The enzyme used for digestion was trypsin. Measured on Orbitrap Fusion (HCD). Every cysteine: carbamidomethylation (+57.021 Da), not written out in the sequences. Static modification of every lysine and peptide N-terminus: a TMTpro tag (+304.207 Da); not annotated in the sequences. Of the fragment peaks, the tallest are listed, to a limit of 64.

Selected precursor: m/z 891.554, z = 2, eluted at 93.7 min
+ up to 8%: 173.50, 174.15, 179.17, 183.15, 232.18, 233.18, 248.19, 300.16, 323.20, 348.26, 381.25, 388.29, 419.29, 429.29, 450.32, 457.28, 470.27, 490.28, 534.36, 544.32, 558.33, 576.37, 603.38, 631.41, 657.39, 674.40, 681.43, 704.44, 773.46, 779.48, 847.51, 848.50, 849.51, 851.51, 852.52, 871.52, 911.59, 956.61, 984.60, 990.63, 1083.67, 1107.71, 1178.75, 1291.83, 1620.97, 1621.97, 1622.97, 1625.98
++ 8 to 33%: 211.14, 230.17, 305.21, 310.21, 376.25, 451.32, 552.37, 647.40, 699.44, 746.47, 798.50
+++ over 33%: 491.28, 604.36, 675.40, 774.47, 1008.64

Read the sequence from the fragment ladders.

The precursor at m/z 891.554, charge 2+, has a neutral mass of 1781.093 Da.

y-ion ladder, read starting at the C-terminus, from H2O plus a proton (19.018):
y1 451.32: +432.30 = K(+304.21)
y2 552.37: +101.05 = T
y3 699.44: +147.07 = F
y4 798.50: +99.06 = V
y5 911.59: +113.09 = L/I
y6 1008.64: +97.05 = P
y7 1107.71: +99.07 = V
y8 1178.75: +71.04 = A
y9 1291.83: +113.08 = L/I
Remainder from the last y ion to MH+: 490.27 = a gap that could be W, or A + D, or E + G, after taking off the terminal +304.21

Reading the b ions from the N-terminus, with a proton (1.007) as the start:
b1 376.25: +375.24 = A with the terminal +304.21
b2 491.28: +115.03 = D
b3 604.36: +113.08 = L/I
b4 675.40: +71.04 = A
b5 774.47: +99.07 = V
b6 871.52: +97.05 = P
b7 984.60: +113.08 = L/I
b8 1083.67: +99.07 = V
Final b -> MH+ less water: 680.42 = a stretch that the mass alone does not identify

It matches ADIAVPLVFTK, which is 1781.095 Da by calculation. These steps cannot tell L from I.

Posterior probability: 99%
Identified fragments: y1 at 451.32, y2 at 552.37, y3 at 699.44, y4 at 798.50, y5 at 911.59, y6 at 1008.64, y7 at 1107.71, y8 at 1178.75, y9 at 1291.83, b1 at 376.25, b2 at 491.28, b3 at 604.36, b4 at 675.40, b5 at 774.47, b6 at 871.52, b7 at 984.60, b8 at 1083.67, y2-H2O at 534.36, y3-H2O at 681.43, y6-H2O at 990.63, b4-H2O at 657.39, a1 at 348.26, a3 at 576.37, a4 at 647.40, a5 at 746.47, a7 at 956.61, int. PL-CO at 183.15, int. PL at 211.14, int. DIA at 300.16, int. VPL at 310.21, int. IAVP at 381.25, int. PLVF at 457.28, int. PLVFT at 558.33, intact tag at 305.21